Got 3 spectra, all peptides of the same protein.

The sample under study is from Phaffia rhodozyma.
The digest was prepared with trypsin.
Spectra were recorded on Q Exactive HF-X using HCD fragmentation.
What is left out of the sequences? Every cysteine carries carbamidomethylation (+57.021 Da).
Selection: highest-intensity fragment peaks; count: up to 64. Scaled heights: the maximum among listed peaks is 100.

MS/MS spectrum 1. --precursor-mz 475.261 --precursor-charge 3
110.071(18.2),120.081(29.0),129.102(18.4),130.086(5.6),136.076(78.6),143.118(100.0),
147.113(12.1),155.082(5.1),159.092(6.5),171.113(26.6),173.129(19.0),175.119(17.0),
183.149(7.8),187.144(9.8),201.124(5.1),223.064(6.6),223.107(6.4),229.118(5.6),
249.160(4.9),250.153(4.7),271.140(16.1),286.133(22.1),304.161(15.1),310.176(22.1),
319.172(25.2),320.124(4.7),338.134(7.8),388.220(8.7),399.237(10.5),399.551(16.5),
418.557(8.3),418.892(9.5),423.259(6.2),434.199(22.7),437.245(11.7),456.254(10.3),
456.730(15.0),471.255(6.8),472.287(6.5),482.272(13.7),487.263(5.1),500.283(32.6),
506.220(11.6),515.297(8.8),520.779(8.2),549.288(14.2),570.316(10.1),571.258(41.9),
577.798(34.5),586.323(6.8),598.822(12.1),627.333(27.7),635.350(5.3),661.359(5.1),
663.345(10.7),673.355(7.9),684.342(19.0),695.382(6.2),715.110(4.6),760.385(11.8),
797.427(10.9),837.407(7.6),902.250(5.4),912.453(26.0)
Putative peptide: GIVK[+114.0429]DIIHDSGR, probability 0.99
Fragment annotation: 143.118 = a2, 571.258 = y5, 577.798 = y9(2+), 627.333 = y10(2+), 171.113 = b2, 912.453 = y8, 319.172 = y3, 434.199 = y4, 286.133 = y5(2+), 684.342 = y6, 110.071 = imm H, 175.119 = y1, 456.730 = y8(2+), 797.427 = y7, 456.254 = y11(3+), 418.892 = y10(3+) isotope, 418.557 = y10(3+), 471.255 = int(K[+114.0429]DI), 229.118 = int(DI), 201.124 = int(DI-CO)

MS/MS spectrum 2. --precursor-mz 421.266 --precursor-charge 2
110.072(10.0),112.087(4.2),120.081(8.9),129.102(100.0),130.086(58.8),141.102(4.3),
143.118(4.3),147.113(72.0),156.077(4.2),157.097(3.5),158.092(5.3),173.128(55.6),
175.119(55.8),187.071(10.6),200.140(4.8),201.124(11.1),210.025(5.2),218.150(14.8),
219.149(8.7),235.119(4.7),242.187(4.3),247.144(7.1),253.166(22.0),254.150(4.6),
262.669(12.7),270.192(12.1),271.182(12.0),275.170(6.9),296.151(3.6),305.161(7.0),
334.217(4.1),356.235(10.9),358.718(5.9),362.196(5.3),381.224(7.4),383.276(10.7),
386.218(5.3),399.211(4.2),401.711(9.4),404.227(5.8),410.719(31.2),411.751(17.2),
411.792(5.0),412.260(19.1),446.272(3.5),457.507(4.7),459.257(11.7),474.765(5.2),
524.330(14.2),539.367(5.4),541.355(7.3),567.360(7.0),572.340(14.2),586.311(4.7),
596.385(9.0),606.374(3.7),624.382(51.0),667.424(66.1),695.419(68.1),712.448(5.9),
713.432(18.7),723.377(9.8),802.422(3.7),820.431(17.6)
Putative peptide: LRLPSGAK, probability 0.99
Fragment annotation: 129.102 = y1-H2O, 147.113 = y1, 695.419 = b7, 667.424 = a7, 130.086 = y1-NH3, 624.382 = b6, 253.166 = b2-NH3, 412.260 = precursor-H2O(2+), 218.150 = y2, 572.340 = y6, 270.192 = b2, 459.257 = y5, 201.124 = y2-NH3, 383.276 = b3, 596.385 = a6, 567.360 = b5, 275.170 = y3, 539.367 = a5, 200.140 = y2-H2O, 112.087 = imm R-NH3, 606.374 = b6-H2O

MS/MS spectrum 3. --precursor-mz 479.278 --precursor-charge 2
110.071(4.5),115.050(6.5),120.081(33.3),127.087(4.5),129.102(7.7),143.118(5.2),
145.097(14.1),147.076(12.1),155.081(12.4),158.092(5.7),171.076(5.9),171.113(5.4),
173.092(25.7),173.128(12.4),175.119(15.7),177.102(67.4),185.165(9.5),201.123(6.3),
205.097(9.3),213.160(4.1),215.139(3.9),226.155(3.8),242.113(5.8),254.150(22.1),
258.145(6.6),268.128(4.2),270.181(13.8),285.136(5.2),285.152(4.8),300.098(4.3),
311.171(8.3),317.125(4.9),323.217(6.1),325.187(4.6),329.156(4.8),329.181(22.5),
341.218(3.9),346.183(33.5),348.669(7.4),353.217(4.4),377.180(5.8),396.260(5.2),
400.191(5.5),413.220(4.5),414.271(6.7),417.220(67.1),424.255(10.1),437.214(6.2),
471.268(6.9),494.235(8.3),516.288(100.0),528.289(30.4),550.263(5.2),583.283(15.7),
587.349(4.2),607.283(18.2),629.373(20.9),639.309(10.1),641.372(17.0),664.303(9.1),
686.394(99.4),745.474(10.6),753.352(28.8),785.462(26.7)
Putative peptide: ATVGIVAGGGR, probability 0.99
Fragment annotation: 516.288 = y6, 686.394 = y8, 417.220 = y5, 346.183 = y4, 785.462 = y9, 173.092 = b2, 329.181 = b4, 254.150 = b3-H2O, 629.373 = y7, 175.119 = y1, 145.097 = a2, 270.181 = int(VGI), 173.128 = int(TV-CO), 155.081 = b2-H2O, 424.255 = b5-H2O, 185.165 = int(IV-CO), 311.171 = b4-H2O, 258.145 = int(TVG), 115.050 = int(GG), 201.123 = int(TV), 158.092 = y1-NH3, 400.191 = y5-NH3, 171.113 = int(GI), 143.118 = int(GI-CO), 329.156 = y4-NH3, 213.160 = int(IV), 341.218 = int(GIVA)

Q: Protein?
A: 60s ribosomal protein l2 l8 (A0A0F7SJP3).

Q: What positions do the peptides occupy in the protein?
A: GIVKDIIHDSGR (42-53), LRLPSGAK (147-154), ATVGIVAGGGR (163-173).

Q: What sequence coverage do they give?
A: Covered: 31 of 252 residues = 12%.